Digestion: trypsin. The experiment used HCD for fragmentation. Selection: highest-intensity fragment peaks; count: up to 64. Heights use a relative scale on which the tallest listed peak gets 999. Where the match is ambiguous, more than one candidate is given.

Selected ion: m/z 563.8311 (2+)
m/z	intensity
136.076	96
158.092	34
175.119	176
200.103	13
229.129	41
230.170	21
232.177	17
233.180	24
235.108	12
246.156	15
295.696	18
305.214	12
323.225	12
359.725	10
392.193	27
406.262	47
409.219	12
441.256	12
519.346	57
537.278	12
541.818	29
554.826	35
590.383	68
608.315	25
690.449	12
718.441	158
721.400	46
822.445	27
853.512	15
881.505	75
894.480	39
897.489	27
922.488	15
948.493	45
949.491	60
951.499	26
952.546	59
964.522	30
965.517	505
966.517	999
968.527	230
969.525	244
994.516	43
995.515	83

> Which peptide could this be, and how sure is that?
(+304.21)-TIAQYAR
Conf.: 99%

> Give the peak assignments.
[(136.076, "Imm-Y"), (158.092, "y1-NH3"), (175.119, "y1"), (229.129, "y2-NH3"), (246.156, "y2"), (305.214, "intact tag"), (392.193, "y3-NH3"), (406.262, "b1"), (409.219, "y3"), (519.346, "b2"), (537.278, "y4"), (554.826, "precursor-H2O++"), (590.383, "b3"), (608.315, "y5"), (690.449, "a4"), (718.441, "b4"), (721.400, "y6"), (853.512, "a5"), (881.505, "b5"), (952.546, "b6")]

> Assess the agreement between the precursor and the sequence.
Theoretical m/z 563.8306; mass error +0.8 ppm.

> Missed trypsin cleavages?
None were missed.

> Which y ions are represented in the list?
y1, y2, y3, y4, y5 and y6.